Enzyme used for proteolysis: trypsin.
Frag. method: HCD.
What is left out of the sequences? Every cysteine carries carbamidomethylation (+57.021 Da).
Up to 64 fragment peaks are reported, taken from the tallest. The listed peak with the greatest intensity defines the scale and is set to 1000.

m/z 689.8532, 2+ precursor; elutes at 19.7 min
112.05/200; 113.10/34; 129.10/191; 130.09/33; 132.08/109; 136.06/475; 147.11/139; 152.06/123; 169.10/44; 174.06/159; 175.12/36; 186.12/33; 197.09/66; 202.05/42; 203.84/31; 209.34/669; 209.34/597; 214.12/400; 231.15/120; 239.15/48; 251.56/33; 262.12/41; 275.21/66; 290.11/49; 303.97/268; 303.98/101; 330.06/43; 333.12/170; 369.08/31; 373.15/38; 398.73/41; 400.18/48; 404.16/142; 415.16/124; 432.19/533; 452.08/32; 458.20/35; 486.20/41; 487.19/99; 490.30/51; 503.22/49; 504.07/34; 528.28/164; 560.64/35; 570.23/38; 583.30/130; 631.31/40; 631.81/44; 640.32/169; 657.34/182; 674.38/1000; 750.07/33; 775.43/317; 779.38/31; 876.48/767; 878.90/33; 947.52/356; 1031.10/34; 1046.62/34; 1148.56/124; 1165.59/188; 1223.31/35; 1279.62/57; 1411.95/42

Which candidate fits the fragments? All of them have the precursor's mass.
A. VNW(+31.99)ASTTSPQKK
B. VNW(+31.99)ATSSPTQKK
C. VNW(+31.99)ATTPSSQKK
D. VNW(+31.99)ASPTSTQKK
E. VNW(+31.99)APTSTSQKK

Option C: VNW(+31.99)ATTPSSQKK.

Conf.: probable, 90%
Peak labels: 129.10 -> y(1)-H2O; 130.09 -> y(1)-NH3; 147.11 -> y(1); 186.12 -> a(2); 197.09 -> b(2)-NH3; 214.12 -> b(2); 262.12 -> internal-W(+31.99)A-CO; 275.21 -> y(2); 290.11 -> internal-W(+31.99)A; 333.12 -> internal-NW(+31.99); 400.18 -> internal-PSSQ; 404.16 -> internal-NW(+31.99)A; 415.16 -> b(3)-NH3; 432.19 -> b(3); 486.20 -> b(4)-NH3; 490.30 -> y(4); 503.22 -> b(4); 528.28 -> internal-PSSQK; 583.30 -> y(10)++; 631.31 -> y(11)-H2O++; 631.81 -> y(11)-NH3++; 640.32 -> y(11)++; 674.38 -> y(6); 775.43 -> y(7); 876.48 -> y(8); 947.52 -> y(9); 1148.56 -> y(10)-NH3; 1165.59 -> y(10); 1279.62 -> y(11)